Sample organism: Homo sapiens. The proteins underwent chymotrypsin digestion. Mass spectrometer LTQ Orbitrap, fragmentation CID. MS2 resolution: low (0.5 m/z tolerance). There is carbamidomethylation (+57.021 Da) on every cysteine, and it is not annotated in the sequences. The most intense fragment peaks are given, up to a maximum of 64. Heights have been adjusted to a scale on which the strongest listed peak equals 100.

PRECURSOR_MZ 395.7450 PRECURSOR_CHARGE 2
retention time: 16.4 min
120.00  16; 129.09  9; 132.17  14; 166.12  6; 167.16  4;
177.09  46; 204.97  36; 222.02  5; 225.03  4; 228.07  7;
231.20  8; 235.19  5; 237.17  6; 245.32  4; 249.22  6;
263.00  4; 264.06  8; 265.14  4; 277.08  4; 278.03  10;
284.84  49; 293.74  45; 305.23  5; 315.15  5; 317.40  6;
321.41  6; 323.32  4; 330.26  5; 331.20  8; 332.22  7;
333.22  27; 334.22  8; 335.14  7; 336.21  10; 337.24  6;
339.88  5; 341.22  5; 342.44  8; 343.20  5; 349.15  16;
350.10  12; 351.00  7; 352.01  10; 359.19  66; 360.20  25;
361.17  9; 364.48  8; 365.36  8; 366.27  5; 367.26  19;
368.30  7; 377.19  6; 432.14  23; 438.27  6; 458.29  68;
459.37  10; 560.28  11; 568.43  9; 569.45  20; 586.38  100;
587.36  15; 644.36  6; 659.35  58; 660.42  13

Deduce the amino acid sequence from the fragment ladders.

A neutral mass of 789.475 Da follows from the precursor at m/z 395.7450 with charge 2+.

y series, reading in from the C-terminus, initial value water plus a proton (19.018):
y1 132.17: +113.15 = L/I
y2 231.20: +99.03 = V
y3 359.19: +127.99 = K/Q
y4 458.29: +99.10 = V
y5 586.38: +128.09 = K/Q
Going from the last y ion to the whole peptide (MH+): 204.10 = a gap consistent with F + G, or G + M(+15.99)

For the b series, read from the N-terminus and start from a proton (1.007):
b2 204.97: +203.96 = a gap consistent with F + G, or G + M(+15.99)
b3 333.22: +128.25 = K/Q
b4 432.14: +98.92 = V
b5 560.28: +128.14 = K/Q
b6 659.35: +99.07 = V
From the final b ion to the whole peptide (MH+ minus water): 113.12 = L/I

Reading, N- to C-terminus: (203.96 Da)(K/Q)V(K/Q)VL (unresolved stretches are given as masses). L is written for L/I.

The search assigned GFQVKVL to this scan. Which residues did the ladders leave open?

203.96 Da is GF, whose residues add up to 204.090.
Whole peptide: calculated 789.475 Da, measured 789.475.

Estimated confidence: 0.99
Peak assignments:
m/z 586.38: y5
m/z 458.29: y4
m/z 359.19: y3
m/z 659.35: b6
m/z 177.09: a2
m/z 293.74: y5++
m/z 204.97: b2
m/z 333.22: b3
m/z 432.14: b4
m/z 367.26: y6++
m/z 120.00: imm F
m/z 587.36: y5 iso1
m/z 132.17: y1
m/z 660.42: b6 iso1
m/z 560.28: b5
m/z 459.37: y4 iso1
m/z 231.20: y2
m/z 341.22: y3-H2O
m/z 315.15: b3-H2O